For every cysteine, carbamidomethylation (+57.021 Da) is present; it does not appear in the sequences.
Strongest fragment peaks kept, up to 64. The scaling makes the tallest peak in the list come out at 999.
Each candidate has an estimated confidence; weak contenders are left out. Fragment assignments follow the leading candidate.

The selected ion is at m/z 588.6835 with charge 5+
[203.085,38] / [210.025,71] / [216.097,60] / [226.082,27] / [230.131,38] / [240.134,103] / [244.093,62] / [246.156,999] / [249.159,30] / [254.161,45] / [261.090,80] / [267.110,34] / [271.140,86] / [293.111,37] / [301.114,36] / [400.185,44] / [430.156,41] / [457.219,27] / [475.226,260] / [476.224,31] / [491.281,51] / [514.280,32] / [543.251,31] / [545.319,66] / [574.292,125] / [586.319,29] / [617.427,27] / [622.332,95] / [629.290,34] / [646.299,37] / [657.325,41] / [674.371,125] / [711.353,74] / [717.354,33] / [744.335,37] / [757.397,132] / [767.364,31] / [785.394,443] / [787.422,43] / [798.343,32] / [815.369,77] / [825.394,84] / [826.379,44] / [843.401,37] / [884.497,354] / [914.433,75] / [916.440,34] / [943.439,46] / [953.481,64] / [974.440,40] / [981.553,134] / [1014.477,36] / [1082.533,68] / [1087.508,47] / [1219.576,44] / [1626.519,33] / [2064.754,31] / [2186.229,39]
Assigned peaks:
246.156 → y2
475.226 → y4
574.292 → y5
711.353 → y6
825.394 → y7
953.481 → y8
1082.533 → y9
1219.576 → y10
271.140 → b3
400.185 → b4
657.325 → b6
843.401 → b7
914.433 → b8
457.219 → y4-H2O
826.379 → b7-NH3
203.085 → int. AM
216.097 → int. NE-CO
226.082 → int. NE-H2O
244.093 → int. NE
261.090 → int. ME
267.110 → int. HE
293.111 → int. EY
301.114 → int. GNE
430.156 → int. GNEE
514.280 → int. KWAQ
Peptide candidates: {"VGNEEKWAQAAMEYIHEKNHVNDAR": "99%"}
Mods: none | Elemental formula: C126H191N39O41S | Calculated monoisotopic mass: 2938.3780 Da | Organism: Leishmania tarentolae | Measured neutral mass: 2938.381 Da | Residues whose order the peaks leave open: V1-N3, E5-K6, Q9-I15, N22-D23, A24-R25

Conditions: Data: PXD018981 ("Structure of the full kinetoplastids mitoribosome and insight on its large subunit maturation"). The study covers Leishmania tarentolae and Trypanosoma cruzi cruzi. Proteolysis: trypsin. Analysis was carried out on Q Exactive.